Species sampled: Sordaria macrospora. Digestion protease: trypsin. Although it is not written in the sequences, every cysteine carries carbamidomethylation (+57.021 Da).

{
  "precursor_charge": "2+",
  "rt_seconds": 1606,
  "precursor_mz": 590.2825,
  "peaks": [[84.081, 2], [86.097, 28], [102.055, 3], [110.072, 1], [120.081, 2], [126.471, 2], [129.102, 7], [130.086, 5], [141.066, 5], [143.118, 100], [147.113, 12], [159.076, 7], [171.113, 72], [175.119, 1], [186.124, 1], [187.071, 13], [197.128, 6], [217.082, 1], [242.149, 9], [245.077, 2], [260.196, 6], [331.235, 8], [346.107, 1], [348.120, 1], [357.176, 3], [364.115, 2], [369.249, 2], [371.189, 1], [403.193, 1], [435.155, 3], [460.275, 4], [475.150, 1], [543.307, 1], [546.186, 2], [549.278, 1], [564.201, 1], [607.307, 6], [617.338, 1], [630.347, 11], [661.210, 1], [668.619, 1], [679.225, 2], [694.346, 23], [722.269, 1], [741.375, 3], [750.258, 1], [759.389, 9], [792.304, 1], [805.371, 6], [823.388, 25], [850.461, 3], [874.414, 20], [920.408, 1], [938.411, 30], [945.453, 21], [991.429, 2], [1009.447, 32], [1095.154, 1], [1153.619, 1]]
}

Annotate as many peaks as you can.
147.113 [y1 +K], 260.196 [y2 +L], 331.235 [y3 +A], 460.275 [y4 +E], 607.307 [y5 +M[Oxidation]], 694.346 [y6 +S], 823.388 [y7 +E], 938.411 [y8 +D], 1009.447 [y9 +A], 171.113 [b2 +GL], 242.149 [b3 +A], 357.176 [b4 +D], 129.102 [y1-H2O], 130.086 [y1-NH3], 630.347 [y6-CH4SO], 759.389 [y7-CH4SO], 805.371 [y7-H2O], 403.193 [y7-H2O^2], 874.414 [y8-CH4SO], 920.408 [y8-H2O], 945.453 [y9-CH4SO], 143.118 [a2], 159.076 [int(AD-CO)], 187.071 [int(AD)], 217.082 [int(ES)], 245.077 [int(DE)], 346.107 [int(ESM[Oxidation]-H2O)], 348.120 [int(M[Oxidation]EA)], 364.115 [int(ESM[Oxidation])], 435.155 [int(SM[Oxidation]EA)], 84.081 [immonium K-NH3], 86.097 [immonium L/I], 102.055 [immonium E]

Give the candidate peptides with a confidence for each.
GLADESM[Oxidation]EALK (very strong, 99%)

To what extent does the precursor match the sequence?
The calculated m/z equals 590.2817; accordingly, the error equals +1.3 ppm.

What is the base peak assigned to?
The ion a2 gives the peak at m/z 143.118; it corresponds to the first 2 residues (GL), charge 1+, minus CO.